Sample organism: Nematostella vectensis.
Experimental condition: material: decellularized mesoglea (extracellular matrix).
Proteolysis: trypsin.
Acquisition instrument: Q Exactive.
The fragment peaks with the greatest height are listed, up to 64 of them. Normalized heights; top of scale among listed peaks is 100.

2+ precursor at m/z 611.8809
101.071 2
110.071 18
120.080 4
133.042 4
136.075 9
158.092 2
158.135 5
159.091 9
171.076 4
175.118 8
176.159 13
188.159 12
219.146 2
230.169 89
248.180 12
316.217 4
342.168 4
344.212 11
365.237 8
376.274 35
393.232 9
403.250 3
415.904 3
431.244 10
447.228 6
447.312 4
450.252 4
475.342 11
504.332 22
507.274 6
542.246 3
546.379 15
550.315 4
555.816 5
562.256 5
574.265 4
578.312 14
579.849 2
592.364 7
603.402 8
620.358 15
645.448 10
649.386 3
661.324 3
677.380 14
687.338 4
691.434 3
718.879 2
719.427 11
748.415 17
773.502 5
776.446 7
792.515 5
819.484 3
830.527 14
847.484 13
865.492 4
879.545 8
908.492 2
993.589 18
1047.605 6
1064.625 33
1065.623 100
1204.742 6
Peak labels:
* 376.274 = y1
* 475.342 = y2
* 546.379 = y3
* 645.448 = y4
* 792.515 = y5
* 879.545 = y6
* 344.212 = b1
* 431.244 = b2
* 578.312 = b3
* 677.380 = b4
* 748.415 = b5
* 847.484 = b6
* 316.217 = a1
* 403.250 = a2
* 550.315 = a3
* 649.386 = a4
* 819.484 = a6
* 120.080 = imm. F
* 230.169 = cleaved tag
Candidates:
1. [+229.1629]-NSFVAVK[+229.1629]: high
Modified residues: a TMT 6/10/11-plex tag on the N-terminus and a TMT 6/10/11-plex tag on K7
Formula: C51[13C]8H97N11[15N]2O14
Calculated mass: 1221.7487 Da
Mass error: -1.2 ppm
Matched intensity: 38%